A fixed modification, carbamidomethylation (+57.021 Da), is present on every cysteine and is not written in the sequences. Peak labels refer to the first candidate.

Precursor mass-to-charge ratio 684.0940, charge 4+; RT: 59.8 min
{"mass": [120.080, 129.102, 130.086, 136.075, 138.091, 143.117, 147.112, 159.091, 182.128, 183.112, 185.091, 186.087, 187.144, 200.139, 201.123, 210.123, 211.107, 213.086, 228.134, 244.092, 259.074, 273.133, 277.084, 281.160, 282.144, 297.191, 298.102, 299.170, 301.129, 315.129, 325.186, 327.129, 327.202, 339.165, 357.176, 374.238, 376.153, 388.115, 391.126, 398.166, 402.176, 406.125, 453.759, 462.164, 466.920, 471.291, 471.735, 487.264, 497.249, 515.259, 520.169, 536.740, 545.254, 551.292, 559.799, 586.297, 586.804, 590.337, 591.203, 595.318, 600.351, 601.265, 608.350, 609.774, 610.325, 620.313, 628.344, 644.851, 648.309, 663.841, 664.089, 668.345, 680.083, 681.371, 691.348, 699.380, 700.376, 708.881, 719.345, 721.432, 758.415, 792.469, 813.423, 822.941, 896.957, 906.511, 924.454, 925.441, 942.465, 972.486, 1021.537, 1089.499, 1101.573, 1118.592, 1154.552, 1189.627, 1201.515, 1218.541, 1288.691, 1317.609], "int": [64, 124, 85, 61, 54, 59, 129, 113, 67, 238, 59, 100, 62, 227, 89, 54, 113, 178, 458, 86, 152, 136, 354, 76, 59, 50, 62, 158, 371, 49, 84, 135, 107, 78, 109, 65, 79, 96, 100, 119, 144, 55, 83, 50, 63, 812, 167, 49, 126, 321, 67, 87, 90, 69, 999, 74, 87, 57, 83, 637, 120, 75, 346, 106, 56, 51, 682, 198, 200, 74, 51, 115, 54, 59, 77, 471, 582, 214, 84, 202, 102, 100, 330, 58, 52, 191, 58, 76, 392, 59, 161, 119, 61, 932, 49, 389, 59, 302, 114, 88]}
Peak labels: 147.11: y1; 374.24: y4; 471.29: y5; 608.35: y6; 721.43: y7; 792.47: y8; 906.51: y9; 453.76: y9++; 1021.54: y10; 1118.59: y11; 559.80: y11++; 1189.63: y12; 595.32: y12++; 1288.69: y13; 644.85: y13++; 708.88: y14++; 758.42: y15++; 822.94: y16++; 301.13: b2; 402.18: b3; 515.26: b4; 628.34: b5; 699.38: b6; 813.42: b7; 942.47: b8; 471.74: b8++; 1089.50: b9; 545.25: b9++; 1218.54: b10; 609.77: b10++; 1317.61: b11; 129.10: y1-H2O; 130.09: y1-NH3; 1101.57: y11-NH3; 551.29: y11-NH3++; 586.80: y12-NH3++; 497.25: b4-H2O; 681.37: b6-H2O; 924.45: b8-H2O; 925.44: b8-NH3; 536.74: b9-NH3++; 1201.52: b10-NH3; 601.27: b10-NH3++; 273.13: a2; 487.26: a4; 600.35: a5; 185.09: int(PD-CO); 186.09: int(AN); 200.14: int(VQ-CO); 213.09: int(PD); 228.13: int(VQ); 244.09: int(NE); 259.07: int(EM[Oxidation]-H2O); 277.08: int(EM[Oxidation]); 299.17: int(IAN); 315.13: int(ANE); 325.19: int(PGGI); 327.13: int(PDN); 327.20: int(VQV); 339.17: int(EVQ-H2O); 357.18: int(EVQ); 376.15: int(M[Oxidation]EV); 388.12: int(EM[Oxidation]E-H2O); 391.13: int(NEM[Oxidation]); 398.17: int(APDN); 406.13: int(EM[Oxidation]E); 462.16: int(ANEM[Oxidation]); 520.17: int(NEM[Oxidation]E); 648.31: int(PDNALH); 136.08: imm. Y
Leading candidate: HYTLIANEM[Oxidation]EVQVAPDNALHPGGIK (confidence 99%)
Formula: C120H189N33O38S | Monoisotopic mass: 2732.3592 Da | Mass error: -4.5 ppm | Cleavages seen: 21 of 24 | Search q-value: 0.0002 | Species: Nitrososphaera viennensis | Order not shown by the fragments: H1-Y2, G22-I24

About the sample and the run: Source species: Nitrososphaera viennensis EN76. Sample details: strain: EN76; material: membrane protein complex (ammonia monooxygenase band); treatment: DSSO cross-linking; medium: freshwater medium with ammonium chloride and pyruvate, continuous culture; extract: DDM membrane extract, BN-PAGE band 7. Digestion: trypsin. The spectra come from Q Exactive HF, and fragmentation was by HCD.